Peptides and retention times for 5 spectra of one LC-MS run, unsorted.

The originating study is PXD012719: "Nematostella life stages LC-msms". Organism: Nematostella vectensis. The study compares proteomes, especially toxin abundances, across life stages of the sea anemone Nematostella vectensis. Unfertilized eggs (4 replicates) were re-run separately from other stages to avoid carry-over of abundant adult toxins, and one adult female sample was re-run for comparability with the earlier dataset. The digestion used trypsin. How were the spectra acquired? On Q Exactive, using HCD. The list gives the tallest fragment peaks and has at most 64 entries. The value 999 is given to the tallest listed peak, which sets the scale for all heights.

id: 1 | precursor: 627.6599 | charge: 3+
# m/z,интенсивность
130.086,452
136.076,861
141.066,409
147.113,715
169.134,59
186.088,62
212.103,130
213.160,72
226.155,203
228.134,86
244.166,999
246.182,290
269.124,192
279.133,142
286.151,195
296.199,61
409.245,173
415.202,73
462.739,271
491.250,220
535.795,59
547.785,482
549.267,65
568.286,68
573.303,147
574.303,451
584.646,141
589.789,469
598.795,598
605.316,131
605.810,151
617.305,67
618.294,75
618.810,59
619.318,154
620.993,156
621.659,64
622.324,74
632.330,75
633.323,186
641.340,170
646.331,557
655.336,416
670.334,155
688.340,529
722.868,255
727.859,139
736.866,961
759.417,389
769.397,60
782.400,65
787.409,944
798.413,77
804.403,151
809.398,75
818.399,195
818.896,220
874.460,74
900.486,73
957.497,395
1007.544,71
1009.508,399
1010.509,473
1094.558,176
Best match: ERPAYAVHGNTLYYVK
Match probability: 99%
Fragment assignments: 147.113 (y1); 246.182 (y2); 409.245 (y3); 900.486 (y7); 957.497 (y8); 1094.558 (y9); 547.785 (y9^2); 798.413 (y14^2); 584.646 (y15^3); 286.151 (b2); 617.305 (b5); 688.340 (b6); 787.409 (b7); 462.739 (b8^2); 491.250 (b9^2); 598.795 (b11^2); 655.336 (b12^2); 736.866 (b13^2); 818.399 (b14^2); 130.086 (y1-17); 269.124 (b2-17); 670.334 (b6-18); 769.397 (b7-18); 589.789 (b11-18^2); 646.331 (b12-18^2); 727.859 (b13-18^2); 809.398 (b14-18^2); 759.417 (a7); 621.659 (precursor-18^3); 136.076 (imm Y); 818.896 (b14^2 M+1)
RT (min): 55.8

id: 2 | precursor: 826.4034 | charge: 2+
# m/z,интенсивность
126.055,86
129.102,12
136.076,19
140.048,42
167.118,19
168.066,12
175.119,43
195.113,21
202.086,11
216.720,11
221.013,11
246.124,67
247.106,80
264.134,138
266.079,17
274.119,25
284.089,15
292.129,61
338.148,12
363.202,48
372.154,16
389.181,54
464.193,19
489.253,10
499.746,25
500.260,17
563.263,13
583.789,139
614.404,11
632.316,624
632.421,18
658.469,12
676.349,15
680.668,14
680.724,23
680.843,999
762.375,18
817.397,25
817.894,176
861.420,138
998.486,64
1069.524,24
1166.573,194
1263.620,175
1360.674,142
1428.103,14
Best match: QYPPPAHGQIVC[Carbamidomethyl]ER
Match probability: 99%
Fragment assignments: 175.119 (y1); 464.193 (y3); 563.263 (y4); 676.349 (y5); 861.420 (y7); 998.486 (y8); 499.746 (y8^2); 1069.524 (y9); 1166.573 (y10); 583.789 (y10^2); 1263.620 (y11); 632.316 (y11^2); 1360.674 (y12); 680.843 (y12^2); 762.375 (y13^2); 292.129 (b2); 389.181 (b3); 274.119 (b2-18); 372.154 (b3-17); 264.134 (a2); 817.397 (precursor-18^2); 817.894 (precursor-17^2); 167.118 (internal PP-28); 195.113 (internal PP); 363.202 (internal PPPA); 500.260 (internal PPPAH); 136.076 (imm Y)
RT (min): 49.9

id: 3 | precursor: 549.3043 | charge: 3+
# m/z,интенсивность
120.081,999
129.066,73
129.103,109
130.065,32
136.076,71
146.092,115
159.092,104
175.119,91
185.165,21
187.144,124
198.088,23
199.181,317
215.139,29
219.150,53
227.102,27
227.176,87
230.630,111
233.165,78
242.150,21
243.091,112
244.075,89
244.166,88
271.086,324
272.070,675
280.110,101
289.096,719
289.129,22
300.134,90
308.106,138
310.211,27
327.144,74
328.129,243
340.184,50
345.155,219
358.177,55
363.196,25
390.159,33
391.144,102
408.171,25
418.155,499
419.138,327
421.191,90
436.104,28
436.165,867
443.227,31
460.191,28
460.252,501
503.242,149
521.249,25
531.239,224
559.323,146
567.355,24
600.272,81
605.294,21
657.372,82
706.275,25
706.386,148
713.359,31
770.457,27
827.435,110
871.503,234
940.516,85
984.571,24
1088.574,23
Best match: KVPELMEIFVPSTR
Match probability: 99%
Fragment assignments: 175.119 (y1); 363.196 (y3); 460.252 (y4); 230.630 (y4^2); 559.323 (y5); 706.386 (y6); 567.355 (b5); 827.435 (b7); 940.516 (b8); 443.227 (y4-17); 600.272 (internal PELME); 713.359 (internal PELMEI); 120.081 (imm F)
RT (min): 107.5

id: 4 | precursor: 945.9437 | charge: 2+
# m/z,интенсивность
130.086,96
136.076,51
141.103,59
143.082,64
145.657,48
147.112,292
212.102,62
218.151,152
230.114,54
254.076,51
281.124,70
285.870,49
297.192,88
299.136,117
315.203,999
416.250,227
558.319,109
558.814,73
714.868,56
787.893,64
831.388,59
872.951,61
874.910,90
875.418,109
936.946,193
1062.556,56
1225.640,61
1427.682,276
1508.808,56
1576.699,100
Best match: AASSFSDYNKEQFTPAK
Match probability: 99%
Fragment assignments: 147.112 (y1); 218.151 (y2); 315.203 (y3); 416.250 (y4); 1062.556 (y9); 1225.640 (y10); 1427.682 (y12); 831.388 (y14^2); 874.910 (y15^2); 143.082 (b2); 230.114 (b3); 1576.699 (b14); 130.086 (y1-17); 297.192 (y3-18); 212.102 (b3-18); 299.136 (b4-18); 936.946 (precursor-18^2); 136.076 (imm Y); 875.418 (y15^2 M+1)
RT (min): 59.6

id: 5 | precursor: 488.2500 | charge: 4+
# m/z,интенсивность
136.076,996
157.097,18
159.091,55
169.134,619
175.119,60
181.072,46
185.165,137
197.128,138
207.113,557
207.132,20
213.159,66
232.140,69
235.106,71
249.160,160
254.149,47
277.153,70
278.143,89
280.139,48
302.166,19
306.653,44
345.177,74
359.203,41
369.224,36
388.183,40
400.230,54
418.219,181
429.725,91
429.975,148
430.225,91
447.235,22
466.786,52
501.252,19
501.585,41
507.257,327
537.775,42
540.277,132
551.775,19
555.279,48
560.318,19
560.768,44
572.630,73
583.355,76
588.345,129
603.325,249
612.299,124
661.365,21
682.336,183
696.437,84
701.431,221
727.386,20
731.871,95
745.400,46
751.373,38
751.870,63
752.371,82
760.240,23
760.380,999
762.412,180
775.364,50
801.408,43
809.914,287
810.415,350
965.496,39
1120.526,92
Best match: AYPVGVSRPFTYGHWGR
Match probability: 99%
Fragment assignments: 175.119 (y1); 232.140 (y2); 418.219 (y3); 555.279 (y4); 278.143 (y4^2); 612.299 (y5); 306.653 (y5^2); 775.364 (y6); 388.183 (y6^2); 1120.526 (y9); 560.768 (y9^2); 682.336 (y11^2); 731.871 (y12^2); 760.380 (y13^2); 507.257 (y13^3); 809.914 (y14^2); 540.277 (y14^3); 572.630 (y15^3); 429.725 (y15^4); 235.106 (b2); 751.373 (y13-18^2); 751.870 (y13-17^2); 801.408 (y14-17^2); 207.113 (a2); 157.097 (internal VG); 169.134 (internal PV-28); 197.128 (internal PV); 254.149 (internal PVG); 400.230 (internal GVSR); 136.076 (imm Y); 159.091 (imm W); 429.975 (y15^4 M+1); 430.225 (y15^4 M+2); 752.371 (y13-17^2 M+1); 810.415 (y14^2 M+1)
RT (min): 74.5